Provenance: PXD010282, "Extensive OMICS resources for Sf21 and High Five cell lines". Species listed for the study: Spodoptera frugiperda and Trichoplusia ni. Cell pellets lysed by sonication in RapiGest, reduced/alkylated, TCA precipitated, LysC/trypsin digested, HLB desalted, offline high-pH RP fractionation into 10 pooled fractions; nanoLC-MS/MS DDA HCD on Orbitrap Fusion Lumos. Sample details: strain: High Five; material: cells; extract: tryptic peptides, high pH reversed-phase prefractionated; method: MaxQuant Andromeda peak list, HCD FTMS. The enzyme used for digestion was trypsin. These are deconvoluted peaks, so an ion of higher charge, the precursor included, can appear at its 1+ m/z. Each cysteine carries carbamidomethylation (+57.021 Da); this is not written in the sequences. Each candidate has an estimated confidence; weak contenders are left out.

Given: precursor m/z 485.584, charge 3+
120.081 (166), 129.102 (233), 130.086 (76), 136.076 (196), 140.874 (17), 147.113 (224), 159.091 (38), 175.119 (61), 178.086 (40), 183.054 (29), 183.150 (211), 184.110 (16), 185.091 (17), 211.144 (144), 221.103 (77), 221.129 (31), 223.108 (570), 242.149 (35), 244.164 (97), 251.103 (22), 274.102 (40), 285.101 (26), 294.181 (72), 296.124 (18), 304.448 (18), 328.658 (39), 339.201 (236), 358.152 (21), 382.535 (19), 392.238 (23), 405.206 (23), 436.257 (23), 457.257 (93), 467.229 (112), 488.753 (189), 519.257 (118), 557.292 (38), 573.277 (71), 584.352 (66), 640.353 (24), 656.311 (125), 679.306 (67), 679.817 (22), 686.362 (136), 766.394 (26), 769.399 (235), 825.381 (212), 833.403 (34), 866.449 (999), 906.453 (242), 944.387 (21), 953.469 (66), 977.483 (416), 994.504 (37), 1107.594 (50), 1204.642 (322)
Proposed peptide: SYPLQPIHNTER
Confidence in the match: 99%
Next best: none
Mods: none; Molecular formula: C64H99N19O20; Theoretical neutral mass: 1453.7314 Da; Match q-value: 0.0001; Order not fixed by the main ion series: S1-Y2, T10-E11
Fragment annotation: {"y1": 175.119, "y3": 405.206, "y4": 519.257, "y5": 656.311, "y5^2+": 328.658, "y6": 769.399, "y7": 866.449, "y8": 994.504, "y9": 1107.594, "y10": 1204.642, "b2": 251.103, "b6": 686.362, "y8-NH3": 977.483, "y8-H2O^2+": 488.753, "a2": 223.108, "int(PL-CO)": 183.150, "int(PL)": 211.144, "int(LQ)": 242.149, "int(PLQ)": 339.201, "int(PLQP)": 436.257, "imm. Y": 136.076}